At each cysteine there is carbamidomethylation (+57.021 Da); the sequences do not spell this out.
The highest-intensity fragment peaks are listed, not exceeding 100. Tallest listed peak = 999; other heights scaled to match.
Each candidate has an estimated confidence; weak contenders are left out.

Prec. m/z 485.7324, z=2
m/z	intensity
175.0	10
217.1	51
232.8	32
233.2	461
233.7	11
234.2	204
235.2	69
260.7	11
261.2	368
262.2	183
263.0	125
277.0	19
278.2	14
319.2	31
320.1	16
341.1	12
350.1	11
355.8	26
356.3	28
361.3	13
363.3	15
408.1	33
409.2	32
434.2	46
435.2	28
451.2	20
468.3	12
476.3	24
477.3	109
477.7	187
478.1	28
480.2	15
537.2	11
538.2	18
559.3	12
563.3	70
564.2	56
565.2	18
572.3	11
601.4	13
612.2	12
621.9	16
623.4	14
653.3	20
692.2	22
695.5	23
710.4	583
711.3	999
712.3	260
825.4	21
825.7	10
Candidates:
- FIFEDGSR [99%]
PTMs: none
Backbone bonds with an ion: 5 of 7
From protein: phosphoglucomutase (alpha-D-glucose-1,6-bisphosphate-dependent) (AB1Y20_004914, A0AB34J0L0)
Protein positions: 535-542
Organism: Prymnesium parvum
Order not fixed by the main ion series: F1-I2, S7-R8
Marked peaks:
262.2: y2 +SR
319.2: y3 +G
434.2: y4 +D
563.3: y5 +E
710.4: y6 +F
355.8: y6++
261.2: b2 +FI
408.1: b3 +F
233.2: a2
477.7: precursor-NH3++

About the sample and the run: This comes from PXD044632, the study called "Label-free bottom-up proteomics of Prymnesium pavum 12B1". The specimen is from Prymnesium parvum. Sample details: strain: 12B1; material: lyophilized cell pellet; extract: tryptic peptides (urea/SDS lysate). Protease: trypsin. Setup: Orbitrap Fusion, CID. Low-resolution MS/MS; allow 0.5 m/z on fragment masses.